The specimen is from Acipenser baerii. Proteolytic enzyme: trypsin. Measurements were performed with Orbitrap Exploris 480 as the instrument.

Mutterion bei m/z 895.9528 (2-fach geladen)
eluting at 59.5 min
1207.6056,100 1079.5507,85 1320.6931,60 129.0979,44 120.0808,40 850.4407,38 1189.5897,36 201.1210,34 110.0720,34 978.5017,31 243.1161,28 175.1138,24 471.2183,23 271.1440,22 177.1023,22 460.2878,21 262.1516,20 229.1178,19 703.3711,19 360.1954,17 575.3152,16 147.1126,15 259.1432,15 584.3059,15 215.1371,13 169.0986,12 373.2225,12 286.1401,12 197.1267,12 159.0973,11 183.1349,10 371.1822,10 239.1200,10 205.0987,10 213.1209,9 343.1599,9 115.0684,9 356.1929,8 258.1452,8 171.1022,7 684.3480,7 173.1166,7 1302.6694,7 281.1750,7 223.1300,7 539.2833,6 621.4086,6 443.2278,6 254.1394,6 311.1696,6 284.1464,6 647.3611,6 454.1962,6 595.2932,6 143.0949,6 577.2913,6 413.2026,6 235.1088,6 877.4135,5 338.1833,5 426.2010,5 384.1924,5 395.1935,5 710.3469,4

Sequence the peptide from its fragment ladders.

For the precursor at m/z 895.9528 in charge state 2+, the neutral mass is 1789.891 Da.

y series, C-terminal residue first, counted from water plus a proton (19.018):
y2 262.1516: +243.1338 = maybe D + K, or R + S; order not shown
y4 460.2878: +198.1362 = a gap consistent with V + V
y5 575.3152: +115.0274 = D
y6 703.3711: +128.0559 = Q
y7 850.4407: +147.0696 = F
y8 978.5017: +128.0610 = Q
y9 1079.5507: +101.0490 = T
y10 1207.6056: +128.0549 = Q
y11 1320.6931: +113.0875 = L/I
From: last y ion; to: whole peptide (MH+); difference: 470.21 = an unassigned stretch

The b-ion series, read from the N-terminus, with a start of 1.007 (one proton):
b2 229.1178: +228.1105 = maybe D + L/I, or E + V, or M + P; order not shown
b3 286.1401: +57.0223 = G
b4 343.1599: +57.0198 = G
b5 471.2183: +128.0584 = Q
b6 584.3059: +113.0876 = L/I

Reading, N- to C-terminus: {228.1105}GGQLQTQFQD{198.1362}{243.1338} (unresolved stretches are given as masses). Read L as L or I.

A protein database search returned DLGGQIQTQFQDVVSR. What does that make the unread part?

DL weighs 228.111, for the gap of 228.1105.
VV weighs 198.137, for the gap of 198.1362.
SR weighs 243.133, for the gap of 243.1338.
Peptide mass: 1789.896 Da (calculated).

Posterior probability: 0.99
Marked peaks:
F immonium 120.0808
a2 201.1210
b2 229.1178
a3 258.1452
y2 262.1516
b3 286.1401
b4 343.1599
internal LGGQ 356.1929
a5 443.2278
b5-NH3 454.1962
y4 460.2878
b5 471.2183
y5 575.3152
b6 584.3059
y6 703.3711
y7 850.4407
y8 978.5017
y9 1079.5507
y10-H2O 1189.5897
y10 1207.6056
y11-H2O 1302.6694
y11 1320.6931